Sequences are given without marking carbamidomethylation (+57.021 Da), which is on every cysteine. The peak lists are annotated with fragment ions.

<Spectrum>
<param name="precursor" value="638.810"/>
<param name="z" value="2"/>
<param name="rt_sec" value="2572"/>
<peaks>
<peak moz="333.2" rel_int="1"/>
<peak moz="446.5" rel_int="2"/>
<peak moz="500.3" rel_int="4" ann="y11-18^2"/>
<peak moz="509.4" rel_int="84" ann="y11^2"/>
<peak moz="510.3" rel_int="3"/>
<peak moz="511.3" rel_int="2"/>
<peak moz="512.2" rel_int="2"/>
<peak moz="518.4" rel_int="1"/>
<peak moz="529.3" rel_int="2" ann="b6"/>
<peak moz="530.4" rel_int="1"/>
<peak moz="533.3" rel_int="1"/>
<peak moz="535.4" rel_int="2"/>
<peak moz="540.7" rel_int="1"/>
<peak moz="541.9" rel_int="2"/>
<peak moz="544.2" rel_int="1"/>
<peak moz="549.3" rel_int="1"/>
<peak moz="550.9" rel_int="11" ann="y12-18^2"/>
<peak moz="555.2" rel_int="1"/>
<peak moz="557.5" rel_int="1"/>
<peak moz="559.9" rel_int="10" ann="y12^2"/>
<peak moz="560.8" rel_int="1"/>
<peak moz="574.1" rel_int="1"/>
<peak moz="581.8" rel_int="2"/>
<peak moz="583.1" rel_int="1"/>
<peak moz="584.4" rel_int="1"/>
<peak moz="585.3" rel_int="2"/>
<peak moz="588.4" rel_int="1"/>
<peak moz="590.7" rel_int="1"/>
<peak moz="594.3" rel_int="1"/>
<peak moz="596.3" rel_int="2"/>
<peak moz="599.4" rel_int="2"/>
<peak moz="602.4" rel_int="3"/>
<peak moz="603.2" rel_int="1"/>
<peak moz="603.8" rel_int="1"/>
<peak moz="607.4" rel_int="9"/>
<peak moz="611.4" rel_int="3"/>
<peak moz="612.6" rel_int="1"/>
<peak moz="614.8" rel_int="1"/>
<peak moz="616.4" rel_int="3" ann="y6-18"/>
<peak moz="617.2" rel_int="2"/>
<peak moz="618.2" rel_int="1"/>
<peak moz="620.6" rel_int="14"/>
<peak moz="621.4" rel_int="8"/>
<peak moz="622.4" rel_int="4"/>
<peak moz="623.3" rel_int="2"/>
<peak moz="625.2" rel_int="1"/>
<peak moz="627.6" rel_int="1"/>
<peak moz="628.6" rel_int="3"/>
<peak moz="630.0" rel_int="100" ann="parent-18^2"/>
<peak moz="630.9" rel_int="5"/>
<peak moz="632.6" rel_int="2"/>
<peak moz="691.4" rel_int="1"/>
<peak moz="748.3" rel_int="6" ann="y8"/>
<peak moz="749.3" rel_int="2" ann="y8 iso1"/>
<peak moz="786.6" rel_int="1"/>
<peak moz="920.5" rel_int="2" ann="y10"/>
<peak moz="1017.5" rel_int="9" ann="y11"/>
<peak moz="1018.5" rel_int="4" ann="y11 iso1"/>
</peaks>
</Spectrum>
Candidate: TGTPGDGGTSLSAR, 99%
Formula: C50H85N17O22; Explained intensity: 69%; Bond coverage: 4 of 13; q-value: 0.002; Precursor neutral mass: 1275.605 Da; Order not fixed by the main ion series: T1-G2, G5-D6, G7-R14

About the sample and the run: Proteolysis was carried out with trypsin. Run on LTQ Orbitrap Velos, fragmented with CID. Fragments were measured at unit resolution, so match them within 0.5 m/z.